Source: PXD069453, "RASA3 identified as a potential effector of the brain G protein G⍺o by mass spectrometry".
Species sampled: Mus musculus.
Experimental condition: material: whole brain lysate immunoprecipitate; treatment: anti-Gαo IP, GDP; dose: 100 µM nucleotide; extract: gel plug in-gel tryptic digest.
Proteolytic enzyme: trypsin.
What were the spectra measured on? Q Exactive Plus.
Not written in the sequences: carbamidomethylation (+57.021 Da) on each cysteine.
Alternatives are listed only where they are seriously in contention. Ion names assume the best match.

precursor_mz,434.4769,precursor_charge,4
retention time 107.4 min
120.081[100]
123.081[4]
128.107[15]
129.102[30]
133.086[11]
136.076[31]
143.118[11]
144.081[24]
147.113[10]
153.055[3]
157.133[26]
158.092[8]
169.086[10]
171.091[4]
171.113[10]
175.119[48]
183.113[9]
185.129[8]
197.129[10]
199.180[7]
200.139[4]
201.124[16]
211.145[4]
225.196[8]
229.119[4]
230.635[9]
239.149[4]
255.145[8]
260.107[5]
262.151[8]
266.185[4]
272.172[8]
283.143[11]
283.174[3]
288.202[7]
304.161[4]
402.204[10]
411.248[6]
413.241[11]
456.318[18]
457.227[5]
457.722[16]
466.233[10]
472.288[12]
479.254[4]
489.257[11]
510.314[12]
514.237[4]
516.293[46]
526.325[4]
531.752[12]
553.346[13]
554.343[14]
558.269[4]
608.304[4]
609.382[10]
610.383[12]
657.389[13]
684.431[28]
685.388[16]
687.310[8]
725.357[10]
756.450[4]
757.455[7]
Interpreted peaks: 175.119 = y1 +R, 230.635 = y3++ +ER, 402.204 = y6++ +VED, 466.233 = y7++ +Q, 531.752 = y8++ +M, 413.241 = b3 +[Acetyl]-LKE, 526.325 = b4 +I, 158.092 = y1-NH3, 558.269 = y4-NH3, 687.310 = y5-NH3, 457.227 = y7-H2O++, 457.722 = y7-NH3++, 266.185 = b2-H2O, 128.107 = a1, 120.081 = imm(F)
Best match: [Acetyl]-LKEIFMQVEDERR - probable
Mods: acetylation on the N-terminus; Monoisotopic mass: 1733.8771 Da; Share of listed intensity explained: 33%; Bond coverage: 7 of 12; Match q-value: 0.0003; Species: Mus musculus; Residues whose order the peaks leave open: L1-E3, V8-D10, E11-R12